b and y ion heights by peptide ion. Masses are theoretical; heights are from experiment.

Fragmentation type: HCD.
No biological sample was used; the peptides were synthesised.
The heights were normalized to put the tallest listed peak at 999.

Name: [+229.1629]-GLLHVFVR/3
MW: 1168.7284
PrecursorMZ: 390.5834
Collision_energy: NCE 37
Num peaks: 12
175.119 360 y1
274.187 70 y2
287.192 360 b1
325.713 80 b4++
329.195 60 y5++
375.247 30 b5++
400.276 999 b2
421.256 490 y3
513.360 929 b3
520.324 500 y4
650.419 50 b4
657.383 90 y5

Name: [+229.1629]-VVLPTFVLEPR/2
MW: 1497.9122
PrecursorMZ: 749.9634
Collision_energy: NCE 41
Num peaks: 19
175.119 220 y1
272.172 999 y2
329.239 599 b1
401.214 30 y3
428.307 629 b2
514.298 40 y4
541.391 410 b3
613.367 30 y5
638.444 10 b4
739.492 140 b5
760.435 40 y6
861.483 20 y7
886.560 150 b6
958.536 260 y8
985.628 70 b7
1071.620 100 y9
1098.712 20 b8
1170.688 150 y10
1227.755 20 b9

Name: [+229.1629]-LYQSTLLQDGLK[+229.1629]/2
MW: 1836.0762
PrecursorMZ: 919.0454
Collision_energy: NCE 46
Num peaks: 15
343.254 999 b1
376.276 460 y1
489.360 80 y2
506.318 490 b2
546.381 440 y3
634.376 370 b3
661.408 90 y4
721.408 270 b4
789.467 50 y5
822.456 230 b5
902.551 40 y6
935.540 90 b6
1015.635 10 y7
1048.624 30 b7
1291.710 10 b9

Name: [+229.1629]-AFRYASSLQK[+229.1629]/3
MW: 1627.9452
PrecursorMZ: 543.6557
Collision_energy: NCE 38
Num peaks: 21
252.671 30 y2++
301.207 182 b1
302.692 454 b3++
309.213 61 y3++
376.276 999 y1
384.224 61 b4++
419.742 91 b5++
448.276 121 b2
463.258 61 b6++
504.334 999 y2
506.774 182 b7++
563.316 121 b8++
617.418 424 y3
627.346 303 b9++
664.880 121 y9++
704.450 303 y4
791.482 242 y5
862.520 121 y6
1012.541 61 b7
1025.583 121 y7
1125.625 91 b8

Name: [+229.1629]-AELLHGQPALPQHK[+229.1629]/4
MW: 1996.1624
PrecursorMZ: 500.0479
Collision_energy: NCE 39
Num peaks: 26
257.171 230 y2++
301.207 30 b1
369.727 250 y4++
376.276 450 y1
397.242 170 b5++
425.753 230 b6++
426.269 110 y5++
430.250 170 b2
461.787 10 y6++
489.782 999 b7++
510.314 80 y7++
513.335 450 y2
538.309 90 b8++
543.334 290 b3
566.328 10 y13+++
573.827 340 b9++
602.854 10 y9++
630.369 70 b10++
641.393 50 y3
656.418 320 b4
671.383 20 y10++
738.446 180 y4
793.477 30 b5
850.498 30 b6
851.530 20 y5
978.557 30 b7